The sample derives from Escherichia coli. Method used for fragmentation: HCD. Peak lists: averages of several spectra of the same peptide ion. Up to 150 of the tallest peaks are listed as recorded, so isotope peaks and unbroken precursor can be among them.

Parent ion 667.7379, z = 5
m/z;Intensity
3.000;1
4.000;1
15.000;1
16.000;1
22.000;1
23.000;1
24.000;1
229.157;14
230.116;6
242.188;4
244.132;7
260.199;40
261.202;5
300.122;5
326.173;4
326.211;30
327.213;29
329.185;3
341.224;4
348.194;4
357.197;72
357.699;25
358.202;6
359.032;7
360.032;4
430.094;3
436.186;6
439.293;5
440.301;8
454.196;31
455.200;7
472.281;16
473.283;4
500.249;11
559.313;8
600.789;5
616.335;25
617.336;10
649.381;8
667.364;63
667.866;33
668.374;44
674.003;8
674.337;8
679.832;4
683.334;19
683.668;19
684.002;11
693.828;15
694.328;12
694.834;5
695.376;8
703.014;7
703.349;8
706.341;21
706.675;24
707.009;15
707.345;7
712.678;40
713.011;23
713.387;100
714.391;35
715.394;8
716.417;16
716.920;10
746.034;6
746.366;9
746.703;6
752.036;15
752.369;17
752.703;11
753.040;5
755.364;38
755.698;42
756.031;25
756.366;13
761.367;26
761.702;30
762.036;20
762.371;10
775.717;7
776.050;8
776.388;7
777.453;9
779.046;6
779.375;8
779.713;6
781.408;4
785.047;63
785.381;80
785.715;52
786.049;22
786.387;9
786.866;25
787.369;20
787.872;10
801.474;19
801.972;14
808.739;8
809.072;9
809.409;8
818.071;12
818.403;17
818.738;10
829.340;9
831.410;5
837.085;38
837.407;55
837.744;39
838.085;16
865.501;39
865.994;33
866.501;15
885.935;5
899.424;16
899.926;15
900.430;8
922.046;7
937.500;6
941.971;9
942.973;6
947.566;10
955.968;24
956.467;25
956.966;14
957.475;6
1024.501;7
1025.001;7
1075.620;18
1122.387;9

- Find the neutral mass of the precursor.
  3333.653 Da [(m/z − 1.00728) × 5].

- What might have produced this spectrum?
  RVEDQERSEAWWPQLHSFAVGLPGSPDLK
ID confidence: confident, 99%

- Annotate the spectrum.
  242.188 [y2-H2O], 260.199 [y2], 261.202 [y2 13C], 300.122 [internal-SPD], 326.173 [internal-PDL], 341.224 [internal-AVGL], 348.194 [y7-H2O²⁺], 357.197 [y7²⁺], 357.699 [y7²⁺ 13C], 358.202 [y7²⁺ 13C2], 454.196 [internal-PGSPD], 455.200 [internal-PGSPD 13C], 472.281 [y4], 473.283 [y4 13C], 500.249 [b4], 559.313 [y5], 600.789 [b10²⁺], 616.335 [y6], 617.336 [y6 13C], 683.334 [b16³⁺], 683.668 [b16³⁺ 13C], 684.002 [b16³⁺ 13C2], 693.828 [b11²⁺], 694.328 [b11²⁺ 13C], 694.834 [b11²⁺ 13C2], 695.376 [y7-H2O], 713.387 [y7], 714.391 [y7 13C], 715.394 [y7 13C2], 761.367 [b18³⁺], 761.702 [b18³⁺ 13C], 762.036 [b18³⁺ 13C2], 762.371 [b18³⁺ 13C3], 785.047 [b19³⁺], 785.381 [b19³⁺ 13C], 785.715 [b19³⁺ 13C2], 786.049 [b19³⁺ 13C3], 786.866 [b12²⁺], 787.369 [b12²⁺ 13C], 787.872 [b12²⁺ 13C2], 818.071 [b20³⁺], 818.403 [b20³⁺ 13C], 818.738 [b20³⁺ 13C2], 837.085 [b21³⁺], 837.407 [b21³⁺ 13C], 837.744 [b21³⁺ 13C2], 838.085 [b21³⁺ 13C3], 899.424 [b14²⁺], 899.926 [b14²⁺ 13C], 900.430 [b14²⁺ 13C2], 955.968 [b15²⁺], 956.467 [b15²⁺ 13C], 956.966 [b15²⁺ 13C2], 957.475 [b15²⁺ 13C3], 1024.501 [b16²⁺], 1025.001 [b16²⁺ 13C]

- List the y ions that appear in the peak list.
  y2, y4, y5, y6 and y7.

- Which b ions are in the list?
  b4, b10, b11, b12, b14, b15, b16, b18, b19, b20 and b21.

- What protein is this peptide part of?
  Asparagine synthetase B [glutamine-hydrolyzing] (asnB, P22106), residues 254 to 282.